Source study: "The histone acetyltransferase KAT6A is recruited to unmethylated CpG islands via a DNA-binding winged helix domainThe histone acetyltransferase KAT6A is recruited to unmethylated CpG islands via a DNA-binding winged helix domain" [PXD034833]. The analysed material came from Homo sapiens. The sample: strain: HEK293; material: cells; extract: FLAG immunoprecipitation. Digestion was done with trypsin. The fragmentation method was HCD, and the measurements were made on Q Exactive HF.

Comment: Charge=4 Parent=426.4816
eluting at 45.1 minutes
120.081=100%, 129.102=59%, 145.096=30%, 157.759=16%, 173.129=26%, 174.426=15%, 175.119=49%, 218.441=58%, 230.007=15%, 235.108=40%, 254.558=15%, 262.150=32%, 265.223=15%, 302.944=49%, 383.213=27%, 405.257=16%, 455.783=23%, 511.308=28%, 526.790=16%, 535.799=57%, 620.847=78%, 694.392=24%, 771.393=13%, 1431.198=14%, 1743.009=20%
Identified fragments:
y1 175.119
y3 383.213
y4 511.308
y7++ 405.257
y8++ 455.783
y9++ 535.799
y11++ 620.847
y12++ 694.392
y9-H2O++ 526.790
a2 173.129
imm(F) 120.081
Leading candidate: LSDFGLC(cam)TGLKKAHR (0.99)
Error: -0.7 ppm; Matched intensity: 53%; Cleavages seen: 8 of 14; Observed mass: 1701.897 Da